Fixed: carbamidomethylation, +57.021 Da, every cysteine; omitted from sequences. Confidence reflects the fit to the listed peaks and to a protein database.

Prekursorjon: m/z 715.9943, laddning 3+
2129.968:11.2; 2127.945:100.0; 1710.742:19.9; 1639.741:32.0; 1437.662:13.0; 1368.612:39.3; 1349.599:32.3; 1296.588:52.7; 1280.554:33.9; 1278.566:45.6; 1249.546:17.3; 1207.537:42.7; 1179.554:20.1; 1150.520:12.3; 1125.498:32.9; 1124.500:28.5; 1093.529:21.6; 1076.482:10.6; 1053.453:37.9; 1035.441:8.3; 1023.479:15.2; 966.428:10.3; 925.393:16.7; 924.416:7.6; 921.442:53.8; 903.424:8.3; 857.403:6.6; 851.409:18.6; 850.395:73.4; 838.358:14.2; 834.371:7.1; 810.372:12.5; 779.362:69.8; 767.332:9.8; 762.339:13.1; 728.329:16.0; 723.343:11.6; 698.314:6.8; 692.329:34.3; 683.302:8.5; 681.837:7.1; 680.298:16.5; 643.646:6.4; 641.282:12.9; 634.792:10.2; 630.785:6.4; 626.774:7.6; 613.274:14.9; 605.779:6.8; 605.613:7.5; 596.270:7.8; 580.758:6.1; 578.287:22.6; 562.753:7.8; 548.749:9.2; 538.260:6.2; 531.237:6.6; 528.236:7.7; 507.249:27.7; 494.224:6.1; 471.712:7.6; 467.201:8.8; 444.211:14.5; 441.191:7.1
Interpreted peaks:
507.25  y5
538.26  y12-H2O 2+
562.75  b11 2+
578.29  y6
613.27  b12 2+
680.30  b6
692.33  y7
762.34  y8-NH3
767.33  b7
779.36  y8
810.37  a8
838.36  b8
850.40  y9
903.42  y10-H2O
921.44  y10
925.39  b9
1035.44  b10-H2O
1053.45  b10
1076.48  y12-NH3
1093.53  y12
1124.50  b11
1125.50  b11 13C
1207.54  b12-H2O
1278.57  b13-H2O
1296.59  b13
1349.60  b14-H2O
1639.74  b17
1710.74  b18
Candidates:
#1 SN(deam)SRAYSASQATAASNAASSSR (fairly high)
Modified residues: deamidation on N2; Formula: C83H136N30O37; Theoretical neutral mass: 2144.9683 Da; Precursor error: -3.3 ppm; Share of listed intensity explained: 60%; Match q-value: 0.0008; Source protein: Fibroin 2A (A0A8K1SRZ6)

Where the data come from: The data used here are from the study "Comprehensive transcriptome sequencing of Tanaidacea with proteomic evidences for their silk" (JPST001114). The sample is from Zeuxo ezoensis. The protease used was trypsin. Data acquired on timsTOF Pro.